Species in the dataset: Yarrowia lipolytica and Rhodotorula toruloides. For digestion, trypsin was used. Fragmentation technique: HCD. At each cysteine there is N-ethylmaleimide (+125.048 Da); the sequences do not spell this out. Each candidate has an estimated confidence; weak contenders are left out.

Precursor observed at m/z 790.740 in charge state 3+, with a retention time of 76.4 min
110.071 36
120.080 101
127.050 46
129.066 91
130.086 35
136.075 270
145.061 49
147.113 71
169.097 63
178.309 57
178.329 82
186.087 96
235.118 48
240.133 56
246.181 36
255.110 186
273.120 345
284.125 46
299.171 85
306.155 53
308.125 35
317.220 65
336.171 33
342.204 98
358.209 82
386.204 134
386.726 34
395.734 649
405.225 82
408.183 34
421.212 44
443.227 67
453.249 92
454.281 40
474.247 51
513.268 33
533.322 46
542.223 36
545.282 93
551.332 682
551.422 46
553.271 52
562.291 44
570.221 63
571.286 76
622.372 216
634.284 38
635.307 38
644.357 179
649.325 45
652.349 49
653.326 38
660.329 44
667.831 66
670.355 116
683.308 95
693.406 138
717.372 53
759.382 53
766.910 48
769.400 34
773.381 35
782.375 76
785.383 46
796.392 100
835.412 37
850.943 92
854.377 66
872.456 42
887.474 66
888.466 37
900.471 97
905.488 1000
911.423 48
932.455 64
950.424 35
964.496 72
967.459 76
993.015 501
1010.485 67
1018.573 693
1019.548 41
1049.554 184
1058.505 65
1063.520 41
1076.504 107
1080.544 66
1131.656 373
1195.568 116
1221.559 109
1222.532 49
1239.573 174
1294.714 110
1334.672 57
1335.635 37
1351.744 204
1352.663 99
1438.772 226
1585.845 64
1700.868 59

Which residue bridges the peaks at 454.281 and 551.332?
Gap 97.051: proline (P), residue mass 97.053.

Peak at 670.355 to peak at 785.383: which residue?
That is a gap of 115.028, so it matches aspartate (D) (residue mass 115.027).

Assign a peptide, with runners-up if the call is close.
GSQLGQVDFSGYLLDPAAPHAVK
How sure: 99%

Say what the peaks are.
- imm H, 110.07
- imm F, 120.08
- b2-H2O, 127.05
- y1-NH3, 130.09
- imm Y, 136.08
- b2, 145.06
- y1, 147.11
- internal PA, 169.10
- internal GQ, 186.09
- internal PH, 235.12
- internal PAA, 240.13
- y2, 246.18
- b3-H2O, 255.11
- b3, 273.12
- internal DPA, 284.13
- internal QLG, 299.17
- internal APH, 306.16
- internal SGY, 308.13
- y3, 317.22
- internal LLD, 342.20
- a4, 358.21
- b4, 386.20
- y8²⁺, 395.73
- internal PHAV, 405.23
- internal SGYL, 421.21
- b5, 443.23
- y9²⁺, 453.25
- y4, 454.28
- internal PAAPH, 474.25
- internal PAAPHA, 545.28
- y5, 551.33
- b6-H2O, 553.27
- b6, 571.29
- y6, 622.37
- b7-H2O, 652.35
- b7-NH3, 653.33
- b7, 670.36
- y7, 693.41
- b8, 785.38
- y16²⁺, 850.94
- y9-H2O, 887.47
- y9-NH3, 888.47
- y17²⁺, 900.47
- y9, 905.49
- b9, 932.46
- y18²⁺, 964.50
- y19²⁺, 993.02
- y10, 1018.57
- y20²⁺, 1049.55
- b11-H2O, 1058.51
- b11, 1076.50
- y11, 1131.66
- b12-H2O, 1221.56
- b12-NH3, 1222.53
- b12, 1239.57
- y12, 1294.71
- b13-NH3, 1335.64
- y13, 1351.74
- b13, 1352.66
- y14, 1438.77
- y15, 1585.85
- y16, 1700.87

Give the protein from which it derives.
START-like domain protein (Rt10032_c11g4547, A0A511KJH7, Rhodotorula toruloides), residues 498 to 520 (shared; other genes: 2).

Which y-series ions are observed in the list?
y1, y2, y3, y4, y5, y6, y7, y8, y9, y10, y11, y12, y13, y14, y15, y16, y17, y18, y19 and y20.